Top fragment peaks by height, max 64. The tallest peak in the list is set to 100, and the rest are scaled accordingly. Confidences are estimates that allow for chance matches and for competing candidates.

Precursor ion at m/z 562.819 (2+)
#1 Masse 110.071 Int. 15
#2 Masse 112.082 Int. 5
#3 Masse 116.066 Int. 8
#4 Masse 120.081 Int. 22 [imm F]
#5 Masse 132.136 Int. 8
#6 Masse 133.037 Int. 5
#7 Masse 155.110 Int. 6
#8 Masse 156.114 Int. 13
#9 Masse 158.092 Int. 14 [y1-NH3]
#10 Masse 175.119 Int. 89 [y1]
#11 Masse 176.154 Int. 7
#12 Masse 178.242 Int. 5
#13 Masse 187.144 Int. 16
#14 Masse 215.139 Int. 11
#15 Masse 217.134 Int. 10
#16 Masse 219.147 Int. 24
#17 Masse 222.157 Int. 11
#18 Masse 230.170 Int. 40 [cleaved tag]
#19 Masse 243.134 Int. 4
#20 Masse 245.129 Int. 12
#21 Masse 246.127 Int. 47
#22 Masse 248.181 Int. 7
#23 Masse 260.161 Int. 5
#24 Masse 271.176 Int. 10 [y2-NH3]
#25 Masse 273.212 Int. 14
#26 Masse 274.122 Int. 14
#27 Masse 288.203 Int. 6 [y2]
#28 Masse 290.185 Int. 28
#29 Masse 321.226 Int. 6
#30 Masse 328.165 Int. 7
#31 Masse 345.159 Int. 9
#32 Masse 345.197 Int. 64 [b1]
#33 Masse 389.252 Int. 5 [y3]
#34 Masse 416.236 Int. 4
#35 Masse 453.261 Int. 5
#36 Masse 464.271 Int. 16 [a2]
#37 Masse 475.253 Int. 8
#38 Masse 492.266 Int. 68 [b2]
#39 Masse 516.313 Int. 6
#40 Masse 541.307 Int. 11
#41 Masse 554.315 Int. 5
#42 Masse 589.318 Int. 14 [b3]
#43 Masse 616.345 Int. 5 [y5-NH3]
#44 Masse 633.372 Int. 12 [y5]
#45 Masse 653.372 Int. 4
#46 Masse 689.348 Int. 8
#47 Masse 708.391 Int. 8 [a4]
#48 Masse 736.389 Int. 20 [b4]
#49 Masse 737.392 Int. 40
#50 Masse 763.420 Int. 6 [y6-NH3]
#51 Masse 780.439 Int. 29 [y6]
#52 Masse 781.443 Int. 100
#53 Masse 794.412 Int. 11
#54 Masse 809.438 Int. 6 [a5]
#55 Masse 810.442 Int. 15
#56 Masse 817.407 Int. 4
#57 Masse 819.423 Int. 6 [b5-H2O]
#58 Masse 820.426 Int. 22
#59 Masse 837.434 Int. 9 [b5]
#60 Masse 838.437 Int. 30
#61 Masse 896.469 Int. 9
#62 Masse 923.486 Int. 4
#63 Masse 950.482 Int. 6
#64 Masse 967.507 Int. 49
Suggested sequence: (+229.16)-DFPFTIR
Assignment confidence: 99%
Cleavages seen: 6 of 6; Protein: Polyribonucleotide nucleotidyltransferase 1, mitochondrial (PNPT1, Q8TCS8); Protein positions: 465-471; Protein's organism: Homo sapiens; Order not fixed by the main ion series: none

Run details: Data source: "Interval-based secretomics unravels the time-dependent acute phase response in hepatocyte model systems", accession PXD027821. Origin (species): Homo sapiens. Recorded for this sample: material: secretome (cell culture supernatant). The digesting enzyme was trypsin. Spectrometer: Q Exactive.